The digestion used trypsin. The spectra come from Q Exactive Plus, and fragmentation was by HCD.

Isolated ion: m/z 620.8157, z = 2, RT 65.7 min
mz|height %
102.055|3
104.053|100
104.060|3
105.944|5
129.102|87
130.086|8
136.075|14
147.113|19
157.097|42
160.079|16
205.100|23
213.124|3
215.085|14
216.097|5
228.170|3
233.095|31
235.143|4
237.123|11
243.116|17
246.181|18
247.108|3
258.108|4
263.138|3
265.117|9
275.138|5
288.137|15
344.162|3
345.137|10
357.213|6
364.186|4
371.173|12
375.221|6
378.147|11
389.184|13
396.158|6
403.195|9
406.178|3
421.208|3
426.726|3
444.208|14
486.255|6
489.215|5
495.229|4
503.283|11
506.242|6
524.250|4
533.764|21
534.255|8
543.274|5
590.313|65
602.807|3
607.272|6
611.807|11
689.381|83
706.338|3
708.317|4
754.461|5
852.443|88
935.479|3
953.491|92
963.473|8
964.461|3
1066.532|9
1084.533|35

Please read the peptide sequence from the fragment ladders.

The precursor ion (m/z 620.8157, charge 2+) has a neutral mass of 1239.617 Da.

y series | from C-terminus | start H2O + H+ (19.018):
y1 147.113: +128.095 = K
y2 246.181: +99.068 = V
y3 375.221: +129.040 = E
y4 503.283: +128.062 = Q
y5 590.313: +87.030 = S
y6 689.381: +99.068 = V
y7 852.443: +163.062 = Y
y8 953.491: +101.048 = T
y9 1084.533: +131.042 = M
The whole peptide (MH+) lies 156.09 above the last y ion, matching perhaps R, or G + V (order unknown)

From a start of one proton (1.007), the b ions read from the N-terminal end:
b 157.097: +156.090 = perhaps R, or G + V (order unknown)
b 288.137: +131.040 = M
b 389.184: +101.047 = T

Partial sequence: [156.090]MTYVSQEVK.

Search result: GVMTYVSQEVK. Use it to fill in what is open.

The gap of 156.090 is GV, calculated 156.090.
The whole peptide comes to 1239.617 Da, against 1239.617 measured.

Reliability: near certain
Peak identities:
m/z 102.06: immonium E
m/z 104.05: immonium M
m/z 129.10: a2
m/z 130.09: y1-NH3
m/z 136.08: immonium Y
m/z 147.11: y1
m/z 157.10: b2
m/z 205.10: internal MT-CO
m/z 215.09: internal MT-H2O
m/z 216.10: internal SQ
m/z 228.17: y2-H2O
m/z 233.10: internal MT
m/z 235.14: internal YV-CO
m/z 237.12: internal TY-CO
m/z 246.18: y2
m/z 247.11: internal TY-H2O
m/z 258.11: internal QE
m/z 263.14: internal YV
m/z 265.12: internal TY
m/z 288.14: b3
m/z 345.14: internal SQE
m/z 357.21: y3-H2O
m/z 364.19: internal TYV
m/z 371.17: b4-H2O
m/z 375.22: y3
m/z 378.15: internal MTY-H2O
m/z 389.18: b4
m/z 396.16: internal MTY
m/z 426.73: y7^2
m/z 444.21: internal VSQE
m/z 486.26: y4-NH3
m/z 495.23: internal VMTY
m/z 503.28: y4
m/z 533.76: y9-H2O^2
m/z 534.26: y9-NH3^2
m/z 590.31: y5
m/z 611.81: parent-H2O^2
m/z 689.38: y6
m/z 852.44: y7
m/z 935.48: y8-H2O
m/z 953.49: y8
m/z 1084.53: y9